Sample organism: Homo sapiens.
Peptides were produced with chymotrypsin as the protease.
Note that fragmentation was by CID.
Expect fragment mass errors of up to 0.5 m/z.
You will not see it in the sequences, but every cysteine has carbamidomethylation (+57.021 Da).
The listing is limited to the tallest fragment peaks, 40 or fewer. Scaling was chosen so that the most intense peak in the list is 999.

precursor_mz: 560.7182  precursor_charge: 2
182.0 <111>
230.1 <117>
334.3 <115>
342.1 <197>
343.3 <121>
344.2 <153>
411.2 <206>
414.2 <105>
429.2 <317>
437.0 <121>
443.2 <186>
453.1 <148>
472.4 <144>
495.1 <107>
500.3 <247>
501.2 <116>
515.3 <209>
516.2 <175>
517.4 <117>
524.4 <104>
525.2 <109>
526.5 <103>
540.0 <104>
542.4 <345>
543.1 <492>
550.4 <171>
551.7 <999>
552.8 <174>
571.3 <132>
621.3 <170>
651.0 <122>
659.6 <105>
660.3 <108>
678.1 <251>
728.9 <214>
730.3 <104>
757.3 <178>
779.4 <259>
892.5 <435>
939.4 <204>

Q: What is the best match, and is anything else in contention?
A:
#1 VM[Oxidation]SDTAGTCY - high
#2 IM[Oxidation]SDTGGTCY - very low
The fragments do not clearly separate these candidates.

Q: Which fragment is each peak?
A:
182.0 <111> [y1]
230.1 <117> [none]
334.3 <115> [none]
342.1 <197> [y2]
343.3 <121> [none]
344.2 <153> [none]
411.2 <206> [none]
414.2 <105> [none]
429.2 <317> [none]
437.0 <121> [none]
443.2 <186> [y3]
453.1 <148> [none]
472.4 <144> [none]
495.1 <107> [none]
500.3 <247> [y4]
501.2 <116> [none]
515.3 <209> [none]
516.2 <175> [none]
517.4 <117> [none]
524.4 <104> [none]
525.2 <109> [none]
526.5 <103> [none]
540.0 <104> [none]
542.4 <345> [none]
543.1 <492> [none]
550.4 <171> [none]
551.7 <999> [precursor-H2O++]
552.8 <174> [none]
571.3 <132> [y5]
621.3 <170> [b6]
651.0 <122> [none]
659.6 <105> [none]
660.3 <108> [b7-H2O]
678.1 <251> [none]
728.9 <214> [none]
730.3 <104> [none]
757.3 <178> [none]
779.4 <259> [b8]
892.5 <435> [none]
939.4 <204> [b9]

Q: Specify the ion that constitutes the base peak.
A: The identity of the m/z 551.7 peak is precursor-H2O++: the whole peptide after loss of water.